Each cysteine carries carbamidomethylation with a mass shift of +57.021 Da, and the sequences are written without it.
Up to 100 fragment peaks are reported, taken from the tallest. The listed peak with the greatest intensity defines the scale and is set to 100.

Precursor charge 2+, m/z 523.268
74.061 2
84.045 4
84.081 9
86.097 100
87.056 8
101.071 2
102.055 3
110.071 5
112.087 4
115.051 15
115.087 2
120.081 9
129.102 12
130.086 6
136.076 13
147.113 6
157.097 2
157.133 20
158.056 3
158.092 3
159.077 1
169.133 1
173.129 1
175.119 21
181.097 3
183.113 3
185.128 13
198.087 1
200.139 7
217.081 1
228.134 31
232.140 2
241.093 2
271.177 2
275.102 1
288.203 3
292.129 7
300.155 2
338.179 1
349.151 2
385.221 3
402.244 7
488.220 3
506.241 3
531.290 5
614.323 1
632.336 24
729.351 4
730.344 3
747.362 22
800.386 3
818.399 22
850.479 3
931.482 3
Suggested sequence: [Carbamyl]-ALADTENLR - 99%
Modified residues: carbamylation on the N-terminus
Molecular formula: C42H72N14O17
From protein: GrpE protein homolog 1, mitochondrial (GRPEL1, Q9HAV7)
Residues: 81-89
Protein's organism: Homo sapiens
Observed mass: 1044.521 Da
Peaks accounted for: T immonium 74.061 | E-H2O immonium 84.045 | L/I immonium 86.097 | a1 87.056 | E immonium 102.055 | R-NH3 immonium 112.087 | b1 115.051 | int(LA-CO) 157.133 | y1-NH3 158.092 | y1 175.119 | int(LA) 185.128 | a2 200.139 | int(DT) 217.081 | b2 228.134 | a3 271.177 | y2 288.203 | int(LAD) 300.155 | y3-NH3 385.221 | y3 402.244 | y4 531.290 | y5-H2O 614.323 | y5 632.336 | y6-H2O 729.351 | y6-NH3 730.344 | y6 747.362 | y7-H2O 800.386 | y7 818.399 | y8 931.482

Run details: Material from Homo sapiens was analysed. The sample: material: lung tissue; clinical group: lung squamous cell carcinoma tumor; method: label-free LC-MS/MS, Q Exactive, basic reversed-phase fractionation; fraction: bRPLC fraction 11. The digesting enzyme was trypsin. The data were collected using HCD fragmentation.